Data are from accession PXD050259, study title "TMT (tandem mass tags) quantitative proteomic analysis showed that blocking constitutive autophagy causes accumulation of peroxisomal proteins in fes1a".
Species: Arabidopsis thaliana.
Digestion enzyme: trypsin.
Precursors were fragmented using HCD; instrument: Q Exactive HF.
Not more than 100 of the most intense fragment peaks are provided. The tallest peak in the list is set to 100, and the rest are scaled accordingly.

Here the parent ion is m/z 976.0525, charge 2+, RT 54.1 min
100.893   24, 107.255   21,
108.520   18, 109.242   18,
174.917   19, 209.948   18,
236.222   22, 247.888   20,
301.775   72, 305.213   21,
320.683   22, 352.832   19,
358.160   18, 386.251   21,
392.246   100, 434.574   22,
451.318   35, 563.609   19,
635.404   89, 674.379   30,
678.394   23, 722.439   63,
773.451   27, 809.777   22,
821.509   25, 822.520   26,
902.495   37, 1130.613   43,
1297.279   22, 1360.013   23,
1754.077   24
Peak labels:
m/z 305.213: intact tag
m/z 358.160: internal-EID
m/z 392.246: b1
m/z 451.318: y1
m/z 635.404: y3
m/z 674.379: b4
m/z 722.439: y4
m/z 773.451: b5
m/z 821.509: y5
m/z 822.520: y5 isotope
m/z 902.495: b6
m/z 1130.613: b8
Sequence: [+304.2071]-SPANVEIDVSPSK[+304.2071]
Confidence: secure
PTMs: a TMTpro tag on the N-terminus and a TMTpro tag on K13; Chemical formula: C73[13C]14H145N17[15N]4O28; Intensity explained: 54%; Precursor neutral mass: 1950.090 Da; Residues whose order the peaks leave open: P2-N4, I7-D8, P11-S12